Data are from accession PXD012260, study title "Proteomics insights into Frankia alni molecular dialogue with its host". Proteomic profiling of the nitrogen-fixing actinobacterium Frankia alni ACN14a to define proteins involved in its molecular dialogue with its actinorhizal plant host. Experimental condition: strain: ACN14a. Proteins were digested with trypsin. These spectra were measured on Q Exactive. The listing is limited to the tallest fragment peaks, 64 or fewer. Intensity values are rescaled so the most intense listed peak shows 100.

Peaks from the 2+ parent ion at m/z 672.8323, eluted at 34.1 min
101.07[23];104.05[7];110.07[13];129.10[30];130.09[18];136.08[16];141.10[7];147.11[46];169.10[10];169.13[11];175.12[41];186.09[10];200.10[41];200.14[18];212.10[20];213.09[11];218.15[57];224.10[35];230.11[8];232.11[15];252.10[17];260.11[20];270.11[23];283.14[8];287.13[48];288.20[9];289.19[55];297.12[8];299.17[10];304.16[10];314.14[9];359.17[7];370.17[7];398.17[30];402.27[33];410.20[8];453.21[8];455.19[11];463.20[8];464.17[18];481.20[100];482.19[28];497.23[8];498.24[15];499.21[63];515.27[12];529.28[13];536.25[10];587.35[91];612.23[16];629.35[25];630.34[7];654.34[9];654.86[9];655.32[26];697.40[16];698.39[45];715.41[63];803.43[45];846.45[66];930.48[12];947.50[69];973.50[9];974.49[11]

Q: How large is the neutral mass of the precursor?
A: The value is 1343.650 Da, the product of (m/z − 1.00728) and 2.

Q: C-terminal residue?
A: Lysine (K)

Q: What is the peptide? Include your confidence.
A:
* (pyro)-QSAQTMQGQLAAK | 99%

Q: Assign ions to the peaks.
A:
* 481.20 = b5-H2O
* 587.35 = y6
* 947.50 = y9
* 846.45 = y8
* 715.41 = y7
* 499.21 = b5
* 218.15 = y2
* 289.19 = y3
* 287.13 = internal-SAQ
* 147.11 = y1
* 698.39 = y7-NH3
* 200.10 = internal-AQ
* 402.27 = y4
* 129.10 = y1-H2O
* 398.17 = b4
* 101.07 = immonium Q
* 270.11 = b3
* 212.10 = internal-QT-H2O
* 260.11 = internal-MQ
* 200.14 = y2-H2O
* 130.09 = y1-NH3
* 252.10 = b3-H2O
* 232.11 = internal-MQ-CO
* 529.28 = y10-H2O++
* 930.48 = y9-NH3
* 299.17 = internal-GQL
* 186.09 = internal-QG
* 314.14 = internal-QGQ
* 230.11 = internal-QT
* 370.17 = a4
* 104.05 = immonium M